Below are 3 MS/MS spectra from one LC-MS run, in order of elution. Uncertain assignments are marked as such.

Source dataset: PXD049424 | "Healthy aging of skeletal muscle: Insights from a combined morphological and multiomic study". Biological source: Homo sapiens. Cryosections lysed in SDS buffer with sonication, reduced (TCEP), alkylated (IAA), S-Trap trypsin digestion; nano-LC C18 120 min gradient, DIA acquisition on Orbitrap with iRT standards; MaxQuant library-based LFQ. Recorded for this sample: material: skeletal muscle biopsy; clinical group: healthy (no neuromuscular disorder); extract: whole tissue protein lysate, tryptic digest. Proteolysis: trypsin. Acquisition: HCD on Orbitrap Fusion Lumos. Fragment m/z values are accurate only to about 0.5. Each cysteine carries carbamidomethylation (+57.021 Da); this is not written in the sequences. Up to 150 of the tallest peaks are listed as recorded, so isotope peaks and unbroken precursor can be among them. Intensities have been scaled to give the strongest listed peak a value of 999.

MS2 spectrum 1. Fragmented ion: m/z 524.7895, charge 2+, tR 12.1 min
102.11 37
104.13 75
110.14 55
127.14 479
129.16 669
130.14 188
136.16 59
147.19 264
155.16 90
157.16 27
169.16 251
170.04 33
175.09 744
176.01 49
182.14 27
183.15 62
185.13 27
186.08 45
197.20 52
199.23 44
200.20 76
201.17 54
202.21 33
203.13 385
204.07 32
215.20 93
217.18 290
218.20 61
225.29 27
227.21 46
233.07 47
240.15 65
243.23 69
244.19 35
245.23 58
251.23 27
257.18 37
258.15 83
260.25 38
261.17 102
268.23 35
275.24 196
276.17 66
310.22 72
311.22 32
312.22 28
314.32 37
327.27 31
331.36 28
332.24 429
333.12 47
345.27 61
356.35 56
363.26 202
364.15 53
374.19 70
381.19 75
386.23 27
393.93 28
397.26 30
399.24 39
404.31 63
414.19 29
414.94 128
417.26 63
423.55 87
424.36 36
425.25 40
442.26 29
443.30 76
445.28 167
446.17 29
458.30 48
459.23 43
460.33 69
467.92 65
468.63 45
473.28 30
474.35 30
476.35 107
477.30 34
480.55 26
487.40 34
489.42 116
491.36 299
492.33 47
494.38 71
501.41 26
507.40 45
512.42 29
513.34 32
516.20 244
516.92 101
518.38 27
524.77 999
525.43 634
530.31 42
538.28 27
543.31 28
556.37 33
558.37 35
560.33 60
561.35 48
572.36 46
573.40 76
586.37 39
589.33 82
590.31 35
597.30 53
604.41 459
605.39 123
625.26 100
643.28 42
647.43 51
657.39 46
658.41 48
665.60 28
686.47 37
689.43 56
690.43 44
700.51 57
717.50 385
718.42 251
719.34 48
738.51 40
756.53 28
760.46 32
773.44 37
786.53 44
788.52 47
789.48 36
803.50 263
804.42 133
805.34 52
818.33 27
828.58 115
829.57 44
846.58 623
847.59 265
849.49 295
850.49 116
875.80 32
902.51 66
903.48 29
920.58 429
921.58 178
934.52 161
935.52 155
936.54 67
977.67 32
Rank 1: no reliable match
Neutral mass: 1047.564 Da

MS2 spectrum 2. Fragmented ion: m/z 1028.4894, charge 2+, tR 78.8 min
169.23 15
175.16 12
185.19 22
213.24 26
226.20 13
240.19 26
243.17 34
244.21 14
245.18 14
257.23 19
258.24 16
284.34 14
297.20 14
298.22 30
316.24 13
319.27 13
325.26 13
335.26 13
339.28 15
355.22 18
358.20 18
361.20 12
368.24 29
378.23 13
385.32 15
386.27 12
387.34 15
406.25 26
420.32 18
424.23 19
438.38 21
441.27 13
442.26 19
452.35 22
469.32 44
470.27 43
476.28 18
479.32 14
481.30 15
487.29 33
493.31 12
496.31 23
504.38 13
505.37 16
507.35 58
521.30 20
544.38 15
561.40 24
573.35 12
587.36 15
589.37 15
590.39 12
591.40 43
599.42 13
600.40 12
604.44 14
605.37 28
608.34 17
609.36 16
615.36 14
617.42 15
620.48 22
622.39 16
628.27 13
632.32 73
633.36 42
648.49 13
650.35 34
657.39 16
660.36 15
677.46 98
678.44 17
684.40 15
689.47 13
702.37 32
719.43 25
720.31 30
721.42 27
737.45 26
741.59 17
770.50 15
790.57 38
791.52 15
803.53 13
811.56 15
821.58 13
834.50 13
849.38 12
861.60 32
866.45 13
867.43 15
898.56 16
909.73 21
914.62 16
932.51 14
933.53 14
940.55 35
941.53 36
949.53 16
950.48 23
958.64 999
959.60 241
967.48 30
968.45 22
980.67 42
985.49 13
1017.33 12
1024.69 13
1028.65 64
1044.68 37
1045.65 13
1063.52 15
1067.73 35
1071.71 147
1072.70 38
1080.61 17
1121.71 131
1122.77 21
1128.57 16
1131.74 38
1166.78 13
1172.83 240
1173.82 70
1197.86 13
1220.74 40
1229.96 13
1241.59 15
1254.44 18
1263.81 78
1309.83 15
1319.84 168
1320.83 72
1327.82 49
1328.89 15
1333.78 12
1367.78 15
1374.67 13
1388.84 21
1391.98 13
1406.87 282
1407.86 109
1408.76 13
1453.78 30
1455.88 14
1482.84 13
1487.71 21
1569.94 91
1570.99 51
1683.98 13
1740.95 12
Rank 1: EDAGNYSFTIPALGLSTSGR
ID confidence: 90%
Share of listed intensity explained: 57% | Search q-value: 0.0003 | Neutral mass: 2054.964 Da | Stretches of unproven order: E1-N5, S16-R20
Interpreted peaks:
507.35 y5+
620.48 y6+
677.46 y7+
790.57 y8+
861.60 y9+
958.64 y10+
1071.71 y11+
1172.83 y12+
1319.84 y13+
1406.87 y14+
1569.94 y15+
487.29 b5+
650.35 b6+
737.45 b7+
940.55 y10-H2O+
1388.84 y14-H2O+
298.22 b3-H2O+
469.32 b5-H2O+
632.32 b6-H2O+
719.43 b7-H2O+
720.31 b7-NH3+
967.48 b9-H2O+
678.44 y7+ isotope
791.52 y8+ isotope
959.60 y10+ isotope
1072.70 y11+ isotope
1173.82 y12+ isotope
1320.83 y13+ isotope
1407.86 y14+ isotope
1570.99 y15+ isotope

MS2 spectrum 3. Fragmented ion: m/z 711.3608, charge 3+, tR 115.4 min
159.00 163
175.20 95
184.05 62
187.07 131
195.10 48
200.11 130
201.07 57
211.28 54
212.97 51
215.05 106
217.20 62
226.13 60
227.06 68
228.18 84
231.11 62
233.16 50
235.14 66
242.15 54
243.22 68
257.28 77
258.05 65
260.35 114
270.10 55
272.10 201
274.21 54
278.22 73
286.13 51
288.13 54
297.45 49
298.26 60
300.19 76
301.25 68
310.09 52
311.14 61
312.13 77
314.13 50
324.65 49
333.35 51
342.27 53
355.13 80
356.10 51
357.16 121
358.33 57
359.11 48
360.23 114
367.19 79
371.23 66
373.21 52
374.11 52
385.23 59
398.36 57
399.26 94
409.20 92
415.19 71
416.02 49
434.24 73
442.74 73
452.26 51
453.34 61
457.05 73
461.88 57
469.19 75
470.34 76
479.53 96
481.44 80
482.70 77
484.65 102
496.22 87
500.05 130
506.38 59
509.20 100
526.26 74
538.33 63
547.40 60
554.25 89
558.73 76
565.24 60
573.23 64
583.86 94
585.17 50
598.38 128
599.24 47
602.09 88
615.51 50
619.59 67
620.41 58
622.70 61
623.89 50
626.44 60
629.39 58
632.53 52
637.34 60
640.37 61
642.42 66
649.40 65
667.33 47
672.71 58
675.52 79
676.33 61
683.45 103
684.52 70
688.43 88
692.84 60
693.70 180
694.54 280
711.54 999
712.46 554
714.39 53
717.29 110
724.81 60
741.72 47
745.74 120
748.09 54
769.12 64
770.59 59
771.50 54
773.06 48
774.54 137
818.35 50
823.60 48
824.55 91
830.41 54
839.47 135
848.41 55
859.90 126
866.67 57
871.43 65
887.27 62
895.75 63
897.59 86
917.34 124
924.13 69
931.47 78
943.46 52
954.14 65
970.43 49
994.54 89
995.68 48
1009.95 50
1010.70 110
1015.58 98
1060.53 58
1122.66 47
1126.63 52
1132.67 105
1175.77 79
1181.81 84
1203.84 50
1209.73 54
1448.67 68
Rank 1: LWDAVVGFLHVFAHMMMK
ID confidence: 90%
Share of listed intensity explained: 12% | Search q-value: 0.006 | Neutral mass: 2131.061 Da | Stretches of unproven order: A4-V5, G7-H10, A13-M15, M17-K18
Interpreted peaks:
278.22 y2+
409.20 y3+
994.54 y8+
1448.67 y12+
724.81 y12++
774.54 y13++
859.90 y15++
917.34 y16++
1009.95 y17++
300.19 b2+
415.19 b3+
585.17 b5+
619.59 b11++
692.84 b12++
272.10 a2+
159.00 Imm-W
995.68 y8+ isotope